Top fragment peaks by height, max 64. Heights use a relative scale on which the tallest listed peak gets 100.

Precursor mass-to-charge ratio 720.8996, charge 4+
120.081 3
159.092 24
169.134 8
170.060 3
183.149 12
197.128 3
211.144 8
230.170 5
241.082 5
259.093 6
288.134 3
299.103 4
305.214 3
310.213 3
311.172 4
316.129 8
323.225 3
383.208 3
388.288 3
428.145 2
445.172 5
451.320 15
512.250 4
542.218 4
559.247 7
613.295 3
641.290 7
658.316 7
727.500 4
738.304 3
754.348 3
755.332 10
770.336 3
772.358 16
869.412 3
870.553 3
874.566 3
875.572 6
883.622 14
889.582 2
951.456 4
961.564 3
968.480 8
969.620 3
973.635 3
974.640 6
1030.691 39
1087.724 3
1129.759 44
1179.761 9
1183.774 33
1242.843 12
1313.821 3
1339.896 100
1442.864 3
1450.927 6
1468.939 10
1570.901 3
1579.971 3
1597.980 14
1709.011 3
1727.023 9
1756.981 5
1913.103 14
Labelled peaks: y6 (1339.896) | y4 (1129.759) | y3 (1030.691) | W immonium (159.092) | b8 (772.358) | y1 (451.320) | y10 (1913.103) | y2 (883.622) | y8 (1597.980) | y5 (1242.843) | internal PI-CO (183.149) | y7 (1468.939) | b8-NH3 (755.332) | y9 (1727.023) | internal PV-CO (169.134) | internal WE (316.129) | b10 (968.480) | internal PI (211.144) | b6 (559.247) | b7 (658.316) | b7-NH3 (641.290) | y7-H2O (1450.927) | internal EE (259.093) | internal WEE (445.172) | internal EE-H2O (241.082) | b10-NH3 (951.456) | internal PVWE (512.250) | internal VNP (311.172) | b6-NH3 (542.218) | internal PVWEEE (770.336) | tag ion (305.214) | internal PIV (310.213) | y8-H2O (1579.971) | b9 (869.412) | y9-H2O (1709.011) | internal PV (197.128) | b8-H2O (754.348) | F immonium (120.081) | internal PVW (383.208) | internal WE-CO (288.134) | internal PIVFK(+304.21) (889.582)
Peptide matches:
  TSQGNAVNPVWEEEPIVFK(+304.21)K(+304.21) [0.99]
Formula: C119[13C]14H208N28[15N]4O38; Monoisotopic mass: 2879.5678 Da; Precursor error: +0.5 ppm; Intensity explained: 80%; Bond coverage: 14 of 19; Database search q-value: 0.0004; Species: Rattus norvegicus; Neutral mass: 2879.569 Da; Residues whose order the peaks leave open: T1-A6

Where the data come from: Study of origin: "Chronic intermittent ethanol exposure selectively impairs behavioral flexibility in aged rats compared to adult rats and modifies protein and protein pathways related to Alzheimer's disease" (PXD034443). Species of origin: Rattus norvegicus. Conditions of this sample: material: hippocampus; time: young adult (8 weeks old at start); tmt mix: ethanol gavage and water gavage rats; fraction: 23. Protease used: trypsin. What were the spectra measured on? Q Exactive HF.